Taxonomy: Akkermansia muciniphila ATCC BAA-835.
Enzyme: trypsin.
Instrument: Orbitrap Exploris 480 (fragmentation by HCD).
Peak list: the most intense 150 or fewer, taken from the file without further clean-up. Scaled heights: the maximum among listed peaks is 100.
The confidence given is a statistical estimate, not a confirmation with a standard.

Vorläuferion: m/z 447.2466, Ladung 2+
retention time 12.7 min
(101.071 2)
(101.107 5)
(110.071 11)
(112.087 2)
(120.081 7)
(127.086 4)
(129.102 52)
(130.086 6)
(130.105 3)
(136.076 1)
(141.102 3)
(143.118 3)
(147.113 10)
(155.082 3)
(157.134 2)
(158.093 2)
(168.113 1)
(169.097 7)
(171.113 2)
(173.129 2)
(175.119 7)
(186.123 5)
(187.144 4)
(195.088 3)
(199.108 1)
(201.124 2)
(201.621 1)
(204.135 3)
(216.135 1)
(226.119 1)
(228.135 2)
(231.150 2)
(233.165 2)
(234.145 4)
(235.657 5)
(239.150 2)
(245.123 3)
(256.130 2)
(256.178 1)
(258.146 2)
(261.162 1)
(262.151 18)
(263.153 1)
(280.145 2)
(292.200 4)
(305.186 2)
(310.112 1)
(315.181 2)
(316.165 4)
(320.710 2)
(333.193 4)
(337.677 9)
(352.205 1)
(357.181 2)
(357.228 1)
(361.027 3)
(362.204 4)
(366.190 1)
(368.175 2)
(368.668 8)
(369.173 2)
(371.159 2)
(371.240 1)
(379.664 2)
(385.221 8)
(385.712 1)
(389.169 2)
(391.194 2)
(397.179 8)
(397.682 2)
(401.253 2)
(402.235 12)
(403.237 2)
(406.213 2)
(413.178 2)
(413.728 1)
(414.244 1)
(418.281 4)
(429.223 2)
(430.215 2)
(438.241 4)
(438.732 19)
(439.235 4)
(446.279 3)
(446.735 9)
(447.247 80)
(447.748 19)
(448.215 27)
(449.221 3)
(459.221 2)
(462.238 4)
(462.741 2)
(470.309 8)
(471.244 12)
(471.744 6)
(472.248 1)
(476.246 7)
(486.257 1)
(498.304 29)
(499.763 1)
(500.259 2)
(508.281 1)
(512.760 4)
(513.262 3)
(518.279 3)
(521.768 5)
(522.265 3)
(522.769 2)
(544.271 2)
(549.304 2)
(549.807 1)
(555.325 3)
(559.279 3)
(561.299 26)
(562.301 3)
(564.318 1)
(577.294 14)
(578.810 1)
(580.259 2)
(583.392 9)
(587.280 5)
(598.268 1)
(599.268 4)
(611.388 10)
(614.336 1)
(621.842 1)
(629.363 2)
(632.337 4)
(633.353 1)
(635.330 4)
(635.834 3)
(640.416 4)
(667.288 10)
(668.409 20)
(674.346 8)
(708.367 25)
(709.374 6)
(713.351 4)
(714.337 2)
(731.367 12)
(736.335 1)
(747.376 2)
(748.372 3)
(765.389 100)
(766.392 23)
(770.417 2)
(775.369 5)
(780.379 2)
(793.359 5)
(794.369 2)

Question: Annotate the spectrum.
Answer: 101.107 (a1); 112.087 (immonium R-NH3); 120.081 (immonium F); 158.093 (y1-NH3); 168.113 (b2-H2O); 169.097 (b2-NH3); 175.119 (y1); 186.123 (b2); 245.123 (y2-NH3); 262.151 (y2); 263.153 (y2 13C); 315.181 (b3-H2O); 316.165 (b3-NH3); 333.193 (b3); 391.194 (y3); 438.241 (precursor-H2O++); 438.732 (precursor-NH3++); 439.235 (precursor-NH3++ 13C); 447.247 (precursor++); 447.748 (precursor++ 13C); 544.271 (y5-NH3); 561.299 (y5); 562.301 (y5 13C); 614.336 (b6-H2O); 632.337 (b6); 708.367 (y6); 709.374 (y6 13C); 747.376 (y7-H2O); 765.389 (y7); 766.392 (y7 13C)

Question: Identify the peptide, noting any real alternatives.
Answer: KGFLGESR, probability 99%
Probably mixed in: VRELLGPTNSQK, 3+, precursor 447.92. Ions: 147.113 (y1); 256.178 (b2); 362.204 (y3); 385.221 (b3); 476.246 (y4); 498.304 (b4); 577.294 (y5); 611.388 (b5); 668.409 (b6); 674.346 (y6); 731.367 (y7)